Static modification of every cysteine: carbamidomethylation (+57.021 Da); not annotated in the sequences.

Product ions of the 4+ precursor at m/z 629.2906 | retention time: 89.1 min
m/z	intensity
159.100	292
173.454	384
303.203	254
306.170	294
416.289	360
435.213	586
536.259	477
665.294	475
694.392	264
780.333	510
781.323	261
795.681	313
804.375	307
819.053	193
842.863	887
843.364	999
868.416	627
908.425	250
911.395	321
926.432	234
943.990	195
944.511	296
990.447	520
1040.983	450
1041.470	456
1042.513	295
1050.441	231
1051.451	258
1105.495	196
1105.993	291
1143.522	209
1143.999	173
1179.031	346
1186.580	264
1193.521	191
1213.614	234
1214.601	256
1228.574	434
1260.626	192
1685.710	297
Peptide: LTALDYHNPSGFNCKDETEFR
Assignment confidence: confident
Mods: only the fixed ones
Formula: C109H160N30O37S
Precursor mass error: +2.0 ppm
Bonds covered: 14 of 20
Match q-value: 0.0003
Protein: RNA transcription, translation and transport factor protein (RTRAF, Q9CQE8)
Residues: 6-26
Species: Mus musculus
Measured neutral mass: 2513.133 Da
Fragment matches:
843.364,z_14++ 13C
842.863,z_14++
868.416,c_15++
435.213,z_3
990.447,c_17++
780.333,z_6
536.259,z_4
665.294,z_5
1040.983,c_18++
416.289,c_4
1179.031,c_20++
911.395,z_15++
795.681,z_20+++
804.375,c_14++
1042.513,c_9
306.170,z_2
159.100,z_1
1105.993,c_19++ 13C
1186.580,c_11
303.203,c_3
908.425,z_7
1050.441,z_17++
1105.495,c_19++

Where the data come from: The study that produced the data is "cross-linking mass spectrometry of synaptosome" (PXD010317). The biological material was derived from Mus musculus. Conditions of this sample: run type: fraction series; strain: C57BL/6; material: cerebellum; extract: synaptosome fraction; treatment: DSSO cross-linking; fraction: SCX fraction 18. Digestion of the proteins employed trypsin. Measured on LTQ Orbitrap Elite (ETD).